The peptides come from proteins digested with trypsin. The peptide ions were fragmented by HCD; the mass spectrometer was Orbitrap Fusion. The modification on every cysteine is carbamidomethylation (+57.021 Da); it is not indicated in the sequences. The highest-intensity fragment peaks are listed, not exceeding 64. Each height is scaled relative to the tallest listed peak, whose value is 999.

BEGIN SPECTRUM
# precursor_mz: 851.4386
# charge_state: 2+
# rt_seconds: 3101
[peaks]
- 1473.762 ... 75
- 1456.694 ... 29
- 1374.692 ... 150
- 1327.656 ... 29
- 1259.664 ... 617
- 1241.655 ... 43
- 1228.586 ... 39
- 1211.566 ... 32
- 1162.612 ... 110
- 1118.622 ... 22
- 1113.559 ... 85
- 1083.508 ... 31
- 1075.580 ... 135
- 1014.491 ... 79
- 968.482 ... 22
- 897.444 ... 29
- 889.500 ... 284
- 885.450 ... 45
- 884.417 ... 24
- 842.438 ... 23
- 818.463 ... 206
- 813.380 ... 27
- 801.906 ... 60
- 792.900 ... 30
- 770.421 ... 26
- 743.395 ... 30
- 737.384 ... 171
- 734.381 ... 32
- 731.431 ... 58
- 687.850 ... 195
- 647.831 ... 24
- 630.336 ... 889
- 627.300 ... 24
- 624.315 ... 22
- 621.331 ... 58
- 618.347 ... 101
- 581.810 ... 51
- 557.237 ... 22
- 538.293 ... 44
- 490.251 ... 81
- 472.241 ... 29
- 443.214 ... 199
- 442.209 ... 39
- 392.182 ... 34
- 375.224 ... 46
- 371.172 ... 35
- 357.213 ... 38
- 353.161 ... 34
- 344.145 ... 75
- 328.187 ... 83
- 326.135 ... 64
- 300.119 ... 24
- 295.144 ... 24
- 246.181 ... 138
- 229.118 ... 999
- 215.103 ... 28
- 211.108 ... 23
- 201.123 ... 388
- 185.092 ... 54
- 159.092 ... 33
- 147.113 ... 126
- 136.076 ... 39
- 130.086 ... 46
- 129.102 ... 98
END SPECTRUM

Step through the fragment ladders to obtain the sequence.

The 2+ precursor at m/z 851.4386 corresponds to a neutral mass of 1700.863 Da.

y ladder from the C-terminus, baseline water + proton = 19.018:
y1 147.113: +128.095 = K
y2 246.181: +99.068 = V
y3 375.224: +129.043 = E
y4 490.251: +115.027 = D
y5 618.347: +128.096 = K
y6 731.431: +113.084 = L/I
y7 818.463: +87.032 = S
y8 889.500: +71.037 = A
y9 1075.580: +186.080 = W
y10 1162.612: +87.032 = S
y11 1259.664: +97.052 = P
y12 1374.692: +115.028 = D
y13 1473.762: +99.070 = V
MH+ - last y ion: 228.11 = perhaps D + L/I, or E + V, or M + P (order unknown)

Series: b; read from: N-terminus; start: a proton (1.007):
b2 229.118: +228.111 = perhaps D + L/I, or E + V, or M + P (order unknown)
b3 328.187: +99.069 = V
b4 443.214: +115.027 = D
b6 627.300: +184.086 = perhaps P + S (order unknown)
b7 813.380: +186.080 = W
b8 884.417: +71.037 = A
b 1327.656: +443.239 = a gap of unknown composition
b 1456.694: +129.038 = E
Remaining mass between the last b ion and MH+ - H2O: 227.17 = perhaps K + V (order unknown)

Together the steps give <gap 228.111>VDPSWASLKDEVK, with each open stretch written as its mass. Mass does not tell L from I, so L stands for either.

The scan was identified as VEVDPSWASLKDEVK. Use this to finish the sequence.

228.111: VE, 228.111 by calculation
The peptide's calculated mass is 1700.862 Da.

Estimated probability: 99%
Marked peaks:
ion	m/z
y(1)-H2O	129.10
y(1)-NH3	130.09
y(1)	147.11
W immonium	159.09
internal PS	185.09
a(2)	201.12
b(2)-H2O	211.11
internal VD	215.10
b(2)	229.12
y(2)	246.18
internal DPS	300.12
internal EVD-H2O	326.14
b(3)	328.19
internal EVD	344.15
internal PSW-H2O	353.16
y(3)-H2O	357.21
internal PSW	371.17
y(3)	375.22
internal PSWA	442.21
b(4)	443.21
y(4)-H2O	472.24
y(4)	490.25
y(9) 2+	538.29
y(10) 2+	581.81
y(5)	618.35
y(11)-H2O 2+	621.33
b(6)	627.30
y(11) 2+	630.34
y(12) 2+	687.85
y(6)	731.43
y(13) 2+	737.38
y(14)-H2O 2+	792.90
y(14) 2+	801.91
b(7)	813.38
y(7)	818.46
parent-H2O 2+	842.44
b(8)	884.42
y(8)	889.50
y(9)	1075.58
y(10)	1162.61
y(11)-H2O	1241.66
y(11)	1259.66
b(12)	1327.66
y(12)	1374.69
b(13)	1456.69
y(13)	1473.76
Apparently also in the isolation window: DIYVQDAYSGGSLASR (2+), giving b(3) 392.18, y(8) 734.38, y(9) 897.44, y(10) 968.48, y(11) 1083.51, y(12) 1211.57